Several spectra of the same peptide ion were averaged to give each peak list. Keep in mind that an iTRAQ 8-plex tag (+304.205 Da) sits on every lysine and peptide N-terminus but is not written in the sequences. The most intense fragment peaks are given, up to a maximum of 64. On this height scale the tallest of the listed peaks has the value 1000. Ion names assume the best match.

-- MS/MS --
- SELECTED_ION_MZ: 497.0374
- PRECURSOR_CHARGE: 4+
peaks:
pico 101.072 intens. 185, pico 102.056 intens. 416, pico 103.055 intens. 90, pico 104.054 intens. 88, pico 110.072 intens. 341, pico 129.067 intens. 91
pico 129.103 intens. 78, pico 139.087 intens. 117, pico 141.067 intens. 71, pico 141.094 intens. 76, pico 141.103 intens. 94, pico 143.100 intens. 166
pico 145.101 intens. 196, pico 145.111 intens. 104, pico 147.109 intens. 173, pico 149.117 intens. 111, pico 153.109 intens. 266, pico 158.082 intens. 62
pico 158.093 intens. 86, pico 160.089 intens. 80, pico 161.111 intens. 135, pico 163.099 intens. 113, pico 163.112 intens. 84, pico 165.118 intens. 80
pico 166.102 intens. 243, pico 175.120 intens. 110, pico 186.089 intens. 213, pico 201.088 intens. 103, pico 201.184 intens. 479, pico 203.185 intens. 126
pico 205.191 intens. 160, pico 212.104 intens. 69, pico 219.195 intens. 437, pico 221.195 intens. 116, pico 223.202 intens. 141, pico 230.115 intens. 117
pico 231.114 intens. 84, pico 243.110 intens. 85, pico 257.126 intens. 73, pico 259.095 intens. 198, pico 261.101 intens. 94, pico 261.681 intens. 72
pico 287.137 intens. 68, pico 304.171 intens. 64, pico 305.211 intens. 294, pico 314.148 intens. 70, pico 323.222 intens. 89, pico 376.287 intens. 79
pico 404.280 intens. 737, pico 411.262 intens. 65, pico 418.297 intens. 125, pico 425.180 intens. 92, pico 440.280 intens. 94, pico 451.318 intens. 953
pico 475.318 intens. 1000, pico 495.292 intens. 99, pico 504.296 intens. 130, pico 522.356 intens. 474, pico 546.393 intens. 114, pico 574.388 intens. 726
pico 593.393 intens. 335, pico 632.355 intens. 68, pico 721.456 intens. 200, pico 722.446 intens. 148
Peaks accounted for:
- y1, 451.318
- y2, 522.356
- y2^2+, 261.681
- y3, 593.393
- b1, 404.280
- b2, 475.318
- b3, 574.388
- b4, 721.456
- a1, 376.287
- a3, 546.393
- internal GAN, 243.110
- internal QGA, 257.126
- internal TQG, 287.137
- internal GANA, 314.148
- immonium Q, 101.072
- immonium E, 102.056
- tag ion, 305.211
Rank 1: VAVFTQGANAEAAK (99%)
PTMs: only the fixed ones
Backbone bonds with an ion: 7 of 13
Residues the ladder does not order: T5-E11

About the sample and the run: Sample source (organism): Escherichia coli. The experiment used HCD for fragmentation.